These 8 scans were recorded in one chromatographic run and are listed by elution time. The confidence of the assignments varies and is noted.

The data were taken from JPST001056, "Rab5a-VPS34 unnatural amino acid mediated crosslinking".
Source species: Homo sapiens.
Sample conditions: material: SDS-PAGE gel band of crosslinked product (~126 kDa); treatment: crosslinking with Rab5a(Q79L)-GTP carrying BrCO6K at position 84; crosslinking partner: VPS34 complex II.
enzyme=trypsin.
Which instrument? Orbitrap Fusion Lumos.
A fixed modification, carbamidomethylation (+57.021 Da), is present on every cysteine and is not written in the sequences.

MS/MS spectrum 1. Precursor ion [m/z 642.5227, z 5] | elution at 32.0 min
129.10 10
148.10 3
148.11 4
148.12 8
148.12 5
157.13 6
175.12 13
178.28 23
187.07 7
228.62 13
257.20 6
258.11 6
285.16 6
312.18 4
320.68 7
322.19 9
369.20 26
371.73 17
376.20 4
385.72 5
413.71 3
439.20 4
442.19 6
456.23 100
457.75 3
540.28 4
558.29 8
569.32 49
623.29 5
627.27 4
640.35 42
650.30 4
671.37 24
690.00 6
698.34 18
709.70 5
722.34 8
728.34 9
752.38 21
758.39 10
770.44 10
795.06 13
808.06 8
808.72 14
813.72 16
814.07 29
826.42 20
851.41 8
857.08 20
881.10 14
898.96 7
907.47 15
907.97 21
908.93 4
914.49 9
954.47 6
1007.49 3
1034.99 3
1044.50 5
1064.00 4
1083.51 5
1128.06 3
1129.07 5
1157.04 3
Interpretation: KKGEDLVGSLNGGHANVHPSQEQGEALSGHR
Posterior probability: 0.99
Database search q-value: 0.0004
Protein: UV radiation resistance-associated gene protein (UVRAG, Q9P2Y5)
Measured neutral mass: 3207.577 Da
Fragment ions:
129.10,b(2)(2+)
175.12,y(1)
187.07,int GE
228.62,y(4)(2+)
257.20,b(2)
258.11,int QE
285.16,y(5)(2+)
312.18,y(2)
320.68,y(6)(2+)
369.20,y(3)
376.20,y(7)-H2O(2+)
385.72,b(7)(2+)
413.71,y(8)(2+)
439.20,y(4)-NH3
442.19,int PSQE
456.23,y(4)
457.75,b(9)(2+)
540.28,b(5)-H2O
558.29,b(5)
569.32,y(5)
627.27,int PSQEQG
640.35,y(6)
671.37,b(6)
690.00,y(20)(3+)
698.34,y(13)(2+)
752.38,b(22)(3+)
770.44,b(7)
795.06,b(23)(3+)
813.72,y(24)(3+)
814.07,b(24)(3+)
826.42,y(8)
857.08,b(25)(3+)
898.96,b(18)-NH3(2+)
907.47,b(18)(2+)
907.97,b(18)(2+) iso1
908.93,y(17)(2+)
914.49,b(9)
954.47,y(9)
1083.51,y(10)
1128.06,b(22)(2+)

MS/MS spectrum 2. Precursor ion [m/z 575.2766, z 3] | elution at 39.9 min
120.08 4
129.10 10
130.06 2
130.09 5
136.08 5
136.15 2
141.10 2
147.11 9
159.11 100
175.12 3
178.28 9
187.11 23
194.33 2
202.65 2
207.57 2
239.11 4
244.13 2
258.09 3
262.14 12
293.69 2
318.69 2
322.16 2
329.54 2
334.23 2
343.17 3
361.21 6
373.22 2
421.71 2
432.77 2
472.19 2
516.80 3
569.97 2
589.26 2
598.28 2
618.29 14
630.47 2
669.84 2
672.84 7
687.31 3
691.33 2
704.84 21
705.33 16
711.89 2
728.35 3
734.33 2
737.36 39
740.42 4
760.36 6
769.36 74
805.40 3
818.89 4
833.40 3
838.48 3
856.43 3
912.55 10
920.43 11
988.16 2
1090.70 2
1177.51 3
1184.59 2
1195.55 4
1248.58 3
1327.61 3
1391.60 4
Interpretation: SVEGRPM[+15.9949]FVSPCVDK
Posterior probability: 0.99
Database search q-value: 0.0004
Protein: Spliceosome associated factor 3, U4/U6 recycling protein (SART3, Q15020)
Measured neutral mass: 1722.808 Da
Fragment ions:
120.08,immonium F
129.10,y(1)-H2O
130.09,y(1)-NH3
147.11,y(1)
159.11,a(2)
187.11,b(2)
244.13,y(2)-H2O
258.09,int PC
262.14,y(2)
343.17,int EGR
361.21,y(3)
472.19,int PCVD
598.28,y(10)(2+)
618.29,y(5)
672.84,y(12)-CH4SO(2+)
687.31,y(6)-H2O
704.84,y(12)(2+)
737.36,y(13)-CH4SO(2+)
760.36,y(13)-H2O(2+)
769.36,y(13)(2+)
818.89,y(14)(2+)
856.43,b(8)-CH4SO
920.43,b(8)
1195.55,y(10)

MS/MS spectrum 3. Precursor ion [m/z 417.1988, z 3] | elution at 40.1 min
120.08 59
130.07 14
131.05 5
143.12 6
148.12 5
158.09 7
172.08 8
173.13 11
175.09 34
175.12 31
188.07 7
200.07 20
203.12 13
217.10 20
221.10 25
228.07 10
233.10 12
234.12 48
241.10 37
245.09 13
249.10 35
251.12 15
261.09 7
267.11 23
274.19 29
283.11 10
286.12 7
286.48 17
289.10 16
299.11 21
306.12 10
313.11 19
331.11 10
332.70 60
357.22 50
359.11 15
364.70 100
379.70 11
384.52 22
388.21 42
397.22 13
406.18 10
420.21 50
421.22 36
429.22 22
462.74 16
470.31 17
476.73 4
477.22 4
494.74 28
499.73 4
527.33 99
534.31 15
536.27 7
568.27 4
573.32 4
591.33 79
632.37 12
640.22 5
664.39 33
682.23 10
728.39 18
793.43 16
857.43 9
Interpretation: NFMEHGLM[+15.9949]VR
Posterior probability: 0.99
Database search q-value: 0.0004
Protein: UV radiation resistance-associated gene protein (UVRAG, Q9P2Y5)
Measured neutral mass: 1248.575 Da
Fragment ions:
120.08,immonium F
158.09,y(1)-NH3
175.12,y(1)
234.12,a(2)
245.09,b(2)-NH3
274.19,y(2)
286.48,y(7)(3+)
332.70,y(6)-CH4SO(2+)
357.22,y(3)-CH4SO
364.70,y(6)(2+)
397.22,y(7)-CH4SO(2+)
406.18,b(7)-H2O(2+)
420.21,y(7)-H2O(2+)
421.22,y(3)
429.22,y(7)(2+)
462.74,y(8)-CH4SO(2+)
470.31,y(4)-CH4SO
494.74,y(8)(2+)
527.33,y(5)-CH4SO
534.31,y(4)
536.27,y(9)-CH4SO(2+)
568.27,y(9)(2+)
591.33,y(5)
664.39,y(6)-CH4SO
728.39,y(6)
793.43,y(7)-CH4SO
857.43,y(7)

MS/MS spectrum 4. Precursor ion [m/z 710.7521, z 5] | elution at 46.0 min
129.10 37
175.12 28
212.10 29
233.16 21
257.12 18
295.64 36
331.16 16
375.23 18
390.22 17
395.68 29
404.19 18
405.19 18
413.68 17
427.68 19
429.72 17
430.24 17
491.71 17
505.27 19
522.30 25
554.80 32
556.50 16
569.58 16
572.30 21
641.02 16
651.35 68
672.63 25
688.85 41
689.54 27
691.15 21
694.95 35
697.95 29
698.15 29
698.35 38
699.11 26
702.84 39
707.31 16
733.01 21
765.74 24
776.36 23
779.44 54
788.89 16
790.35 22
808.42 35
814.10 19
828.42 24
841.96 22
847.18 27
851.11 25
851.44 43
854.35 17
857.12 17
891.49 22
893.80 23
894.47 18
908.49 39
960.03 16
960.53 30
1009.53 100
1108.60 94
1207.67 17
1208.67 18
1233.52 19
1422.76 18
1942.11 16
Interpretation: M[+15.9949]PSHQGAEQQQQQHHVFISQVVTEKEFLSR
Posterior probability: 0.99
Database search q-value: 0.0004
Protein: Protein transport protein Sec31A (SEC31A, O94979)
Measured neutral mass: 3548.724 Da
Fragment ions:
175.12,y(1)
257.12,int QGA
375.23,y(3)
390.22,y(6)(2+)
405.19,b(4)-CH4SO
427.68,b(8)(2+)
491.71,b(9)(2+)
505.27,y(8)(2+)
522.30,y(4)
554.80,y(9)(2+)
651.35,y(5)
697.95,p-CH4SO(5+)
698.15,p-CH4SO(5+) iso1
698.35,p-CH4SO(5+) iso2
779.44,y(6)
790.35,b(8)-CH4SO
814.10,y(20)(3+)
841.96,y(14)(2+)
854.35,b(8)
891.49,y(15)(2+)
908.49,y(7)
960.03,y(16)(2+)
960.53,y(16)(2+) iso1
1009.53,y(8)
1108.60,y(9)
1207.67,y(10)
1208.67,y(10) iso1
1422.76,y(12)

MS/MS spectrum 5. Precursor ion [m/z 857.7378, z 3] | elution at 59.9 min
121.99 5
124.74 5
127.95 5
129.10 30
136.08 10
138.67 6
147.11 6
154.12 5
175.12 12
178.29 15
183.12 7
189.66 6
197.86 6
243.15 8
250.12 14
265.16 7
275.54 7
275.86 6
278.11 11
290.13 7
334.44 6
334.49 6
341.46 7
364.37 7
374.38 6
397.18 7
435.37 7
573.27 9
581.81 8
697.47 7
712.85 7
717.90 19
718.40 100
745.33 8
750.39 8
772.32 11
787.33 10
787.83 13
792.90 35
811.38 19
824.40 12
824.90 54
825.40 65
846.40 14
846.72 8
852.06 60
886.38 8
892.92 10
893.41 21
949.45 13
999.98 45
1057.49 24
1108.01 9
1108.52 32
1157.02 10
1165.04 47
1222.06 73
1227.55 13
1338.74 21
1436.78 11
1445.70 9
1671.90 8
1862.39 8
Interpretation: KNNTDTLYEVVCLESESERER
Posterior probability: 0.90
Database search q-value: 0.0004
Protein: Rab GTPase-activating protein 1 (RABGAP1, Q9Y3P9)
Measured neutral mass: 2570.192 Da
Fragment ions:
136.08,immonium Y
175.12,y(1)
243.15,b(2)
573.27,b(5)
811.38,y(13)(2+)
852.06,p-NH3(3+)
892.92,y(14)(2+)
893.41,y(14)(2+) iso1
949.45,y(15)(2+)
999.98,y(16)(2+)
1057.49,y(17)(2+)
1108.01,y(18)(2+)
1165.04,y(19)(2+)
1222.06,y(20)(2+)

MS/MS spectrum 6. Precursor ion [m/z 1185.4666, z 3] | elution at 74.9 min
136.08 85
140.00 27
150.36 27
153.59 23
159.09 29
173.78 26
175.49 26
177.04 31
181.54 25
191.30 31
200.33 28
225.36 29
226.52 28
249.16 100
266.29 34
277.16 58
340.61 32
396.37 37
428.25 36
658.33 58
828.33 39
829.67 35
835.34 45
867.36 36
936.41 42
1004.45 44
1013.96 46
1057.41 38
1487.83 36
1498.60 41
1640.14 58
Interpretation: LYSEDYDDNYDYLESGNWM[+15.9949]NDYDSTSHAR
Posterior probability: 0.60
Alternative assignments: something else 0.40
Measured neutral mass: 3553.378 Da
Fragment ions:
136.08,immonium Y
159.09,immonium W
249.16,a(2)
277.16,b(2)
658.33,y(6)
835.34,y(14)(2+)
936.41,y(8)
1498.60,y(12)

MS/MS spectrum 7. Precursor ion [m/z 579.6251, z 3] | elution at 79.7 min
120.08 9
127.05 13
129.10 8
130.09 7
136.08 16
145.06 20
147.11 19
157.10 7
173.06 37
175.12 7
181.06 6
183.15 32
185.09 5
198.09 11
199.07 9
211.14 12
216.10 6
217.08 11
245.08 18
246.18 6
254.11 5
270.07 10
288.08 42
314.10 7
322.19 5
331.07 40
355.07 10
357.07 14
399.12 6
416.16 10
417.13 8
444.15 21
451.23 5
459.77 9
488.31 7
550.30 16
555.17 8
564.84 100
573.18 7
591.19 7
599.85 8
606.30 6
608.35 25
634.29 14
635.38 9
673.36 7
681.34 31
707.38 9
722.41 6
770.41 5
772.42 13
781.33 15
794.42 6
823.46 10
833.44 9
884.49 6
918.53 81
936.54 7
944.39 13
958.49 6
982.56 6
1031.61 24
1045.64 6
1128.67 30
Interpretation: DGDESSPILTSFELVK
Posterior probability: 0.99
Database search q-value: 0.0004
Protein: Phosphatidylinositol 3-kinase catalytic subunit type 3 (PIK3C3, Q8NEB9)
Measured neutral mass: 1735.853 Da
Fragment ions:
120.08,immonium F
129.10,y(1)-H2O
130.09,y(1)-NH3
145.06,a(2)
147.11,y(1)
157.10,int SP-CO
173.06,b(2)
183.15,int PI-CO
185.09,int SP
199.07,int ES-H2O
211.14,int PI
217.08,int ES
245.08,int DE
246.18,y(2)
270.07,b(3)-H2O
288.08,b(3)
399.12,b(4)-H2O
417.13,b(4)
459.77,y(8)-H2O(2+)
488.31,y(4)
564.84,y(10)-H2O(2+)
573.18,b(6)-H2O
591.19,b(6)
608.35,y(11)-H2O(2+)
635.38,y(5)
722.41,y(6)
823.46,y(7)
918.53,y(8)-H2O
936.54,y(8)
1031.61,y(9)-H2O
1128.67,y(10)-H2O

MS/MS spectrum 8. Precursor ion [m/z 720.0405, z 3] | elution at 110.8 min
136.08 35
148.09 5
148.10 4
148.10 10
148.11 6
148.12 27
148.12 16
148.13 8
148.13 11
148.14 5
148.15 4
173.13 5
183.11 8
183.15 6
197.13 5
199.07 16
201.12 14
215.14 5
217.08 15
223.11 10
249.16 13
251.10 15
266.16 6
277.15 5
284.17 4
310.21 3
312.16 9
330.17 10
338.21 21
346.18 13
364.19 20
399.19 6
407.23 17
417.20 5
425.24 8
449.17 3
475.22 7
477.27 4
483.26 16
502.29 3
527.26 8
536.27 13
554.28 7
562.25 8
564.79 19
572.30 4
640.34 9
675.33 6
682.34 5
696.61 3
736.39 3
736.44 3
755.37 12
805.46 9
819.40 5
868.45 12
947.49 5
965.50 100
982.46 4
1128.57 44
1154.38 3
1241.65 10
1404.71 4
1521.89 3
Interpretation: [-17.0265]-QLLSELSYIYPIDLNEHK
Posterior probability: 0.99
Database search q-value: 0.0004
Protein: UV radiation resistance-associated gene protein (UVRAG, Q9P2Y5)
Measured neutral mass: 2157.100 Da
Fragment ions:
136.08,immonium Y
173.13,int LS-CO
183.11,int LS-H2O
197.13,a(2)
199.07,int SE-H2O
201.12,int LS
217.08,int SE
223.11,int SY-CO
249.16,int YI-CO
251.10,int SY
266.16,y(2)-H2O
277.15,int YI
284.17,y(2)
310.21,a(3)
312.16,int LSE-H2O
330.17,int LSE
338.21,b(3)
346.18,int LSY-H2O
364.19,int LSY
407.23,b(4)-H2O
417.20,int SELS
425.24,b(4)
477.27,int LSYI
483.26,y(8)(2+)
527.26,y(4)
536.27,b(5)-H2O
554.28,b(5)
564.79,y(9)(2+)
640.34,y(5)
682.34,int PIDLNE
736.39,b(7)-H2O
755.37,y(6)
868.45,y(7)
947.49,y(8)-H2O
965.50,y(8)
1128.57,y(9)
1241.65,y(10)
1404.71,y(11)